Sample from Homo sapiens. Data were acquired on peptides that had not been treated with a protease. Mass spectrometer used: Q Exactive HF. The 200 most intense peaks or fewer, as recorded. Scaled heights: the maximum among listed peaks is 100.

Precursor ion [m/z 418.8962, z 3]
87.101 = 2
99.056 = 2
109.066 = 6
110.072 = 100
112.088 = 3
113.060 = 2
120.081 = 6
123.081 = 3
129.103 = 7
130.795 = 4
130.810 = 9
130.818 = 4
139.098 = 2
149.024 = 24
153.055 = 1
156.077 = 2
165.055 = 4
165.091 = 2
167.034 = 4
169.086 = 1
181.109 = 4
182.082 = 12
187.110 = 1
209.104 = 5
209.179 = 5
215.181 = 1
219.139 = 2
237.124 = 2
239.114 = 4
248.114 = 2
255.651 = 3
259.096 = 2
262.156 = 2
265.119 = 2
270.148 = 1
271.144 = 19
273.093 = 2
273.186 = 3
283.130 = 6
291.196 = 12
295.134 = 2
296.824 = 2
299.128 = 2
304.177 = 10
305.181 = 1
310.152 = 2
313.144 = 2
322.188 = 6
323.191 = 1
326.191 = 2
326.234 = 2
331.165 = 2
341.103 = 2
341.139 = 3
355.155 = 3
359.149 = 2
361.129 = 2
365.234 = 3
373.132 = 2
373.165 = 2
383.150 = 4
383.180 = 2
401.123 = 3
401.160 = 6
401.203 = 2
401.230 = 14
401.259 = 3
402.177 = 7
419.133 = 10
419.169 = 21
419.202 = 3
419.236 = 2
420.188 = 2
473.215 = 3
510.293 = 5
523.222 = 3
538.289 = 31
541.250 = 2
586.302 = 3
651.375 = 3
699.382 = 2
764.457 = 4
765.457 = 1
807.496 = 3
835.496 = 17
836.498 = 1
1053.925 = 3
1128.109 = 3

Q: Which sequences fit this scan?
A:
  RFPHLLAHTY (very strong)

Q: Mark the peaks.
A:
182.08 y_1
283.13 y_2
304.18 b_2
401.23 b_3
538.29 b_4
651.38 b_5
326.19 b_5²⁺
764.46 b_6
835.50 b_7
265.12 y_2-H2O
402.18 y_3-H2O
473.22 y_4-H2O
586.30 y_5-H2O
699.38 y_6-H2O
510.29 a_4
807.50 a_7
181.11 internal AH-CO
209.10 internal AH
239.11 internal HT
310.15 internal AHT
322.19 internal LAH
110.07 imm. H
112.09 imm. R-NH3
120.08 imm. F
305.18 b_2 iso1
323.19 internal LAH iso1
765.46 b_6 iso1
836.50 b_7 iso1